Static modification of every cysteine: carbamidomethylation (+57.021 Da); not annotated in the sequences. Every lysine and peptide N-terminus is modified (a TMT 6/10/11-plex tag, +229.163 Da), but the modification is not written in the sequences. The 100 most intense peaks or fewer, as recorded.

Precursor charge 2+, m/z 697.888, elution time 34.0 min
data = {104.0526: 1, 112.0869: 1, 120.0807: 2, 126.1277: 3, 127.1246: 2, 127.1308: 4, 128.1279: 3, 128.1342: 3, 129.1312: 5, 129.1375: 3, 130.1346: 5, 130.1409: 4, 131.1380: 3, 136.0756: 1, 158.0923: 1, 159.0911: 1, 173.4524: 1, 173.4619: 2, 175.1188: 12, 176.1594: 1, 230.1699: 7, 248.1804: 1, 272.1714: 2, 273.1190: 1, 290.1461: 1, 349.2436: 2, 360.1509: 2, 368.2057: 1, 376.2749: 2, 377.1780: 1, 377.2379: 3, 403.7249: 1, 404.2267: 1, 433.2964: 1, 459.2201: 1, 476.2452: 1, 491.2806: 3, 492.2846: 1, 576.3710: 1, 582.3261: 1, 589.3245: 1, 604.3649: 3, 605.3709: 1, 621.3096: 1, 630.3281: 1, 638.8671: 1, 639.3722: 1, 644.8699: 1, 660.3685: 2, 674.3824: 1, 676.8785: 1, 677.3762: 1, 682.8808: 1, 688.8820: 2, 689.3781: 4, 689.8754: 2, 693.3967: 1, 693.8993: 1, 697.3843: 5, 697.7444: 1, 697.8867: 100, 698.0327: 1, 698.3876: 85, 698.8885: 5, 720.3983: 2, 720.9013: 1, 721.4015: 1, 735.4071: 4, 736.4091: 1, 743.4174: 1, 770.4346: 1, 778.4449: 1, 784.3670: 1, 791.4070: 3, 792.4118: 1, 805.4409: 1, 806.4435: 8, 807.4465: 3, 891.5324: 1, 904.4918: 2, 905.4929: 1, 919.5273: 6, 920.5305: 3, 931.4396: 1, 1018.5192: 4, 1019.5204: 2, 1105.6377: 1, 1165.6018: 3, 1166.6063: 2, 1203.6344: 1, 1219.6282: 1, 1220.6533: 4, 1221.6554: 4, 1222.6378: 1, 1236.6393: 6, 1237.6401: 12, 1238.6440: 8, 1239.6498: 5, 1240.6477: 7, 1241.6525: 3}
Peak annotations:
  104.05 Imm-M
  112.09 Imm-R-NH3
  120.08 Imm-F
  126.13 reporter
  127.12 reporter
  127.13 reporter
  128.13 reporter
  128.13 reporter
  129.13 reporter
  129.14 reporter
  130.13 reporter
  130.14 reporter
  131.14 reporter
  158.09 y1-NH3+
  175.12 y1+
  230.17 intact tag
  273.12 y2-NH3+
  290.15 y2+
  349.24 a1+
  360.15 y3-NH3+
  377.18 y3+
  377.24 b1+
  459.22 y4-NH3+
  476.25 y4+
  491.28 b2+
  492.28 b2+ M+1
  576.37 a3+
  589.32 y5+
  604.36 b3+
  605.37 b3+ M+1
  660.37 y6+
  688.88 prec-H2O++
  689.38 prec-NH3++
  689.88 prec-NH3++ M+1
  697.89 prec++
  698.39 prec++ M+1
  698.89 prec++ M+2
  735.41 b4+
  736.41 b4+ M+1
  778.44 a5+
  791.41 y7+
  792.41 y7+ M+1
  806.44 b5+
  807.45 b5+ M+1
  891.53 a6+
  904.49 y8+
  905.49 y8+ M+1
  919.53 b6+
  920.53 b6+ M+1
  1203.63 b9-NH3+
  1220.65 b9+
  1221.66 b9+ M+1
Assignment: FNLMAIVSDR
Conf.: firm
Not ruled out: none
PTMs: only the fixed ones | Explained intensity: 79% | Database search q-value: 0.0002 | Protein match: Ubiquitin carboxyl-terminal hydrolase isozyme L5 (UCHL5, Q9Y5K5) | Protein positions: 218-227

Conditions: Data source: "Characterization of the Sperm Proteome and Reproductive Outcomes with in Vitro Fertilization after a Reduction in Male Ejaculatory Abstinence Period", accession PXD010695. Organism(s): Homo sapiens. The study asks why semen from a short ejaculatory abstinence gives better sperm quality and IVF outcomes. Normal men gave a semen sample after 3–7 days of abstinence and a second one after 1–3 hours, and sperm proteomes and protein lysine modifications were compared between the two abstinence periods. Conditions of this sample: material: sperm from semen; clinical group: normal. The digestion used trypsin. The mass spectrometer used was Orbitrap Fusion, with HCD as the fragmentation method.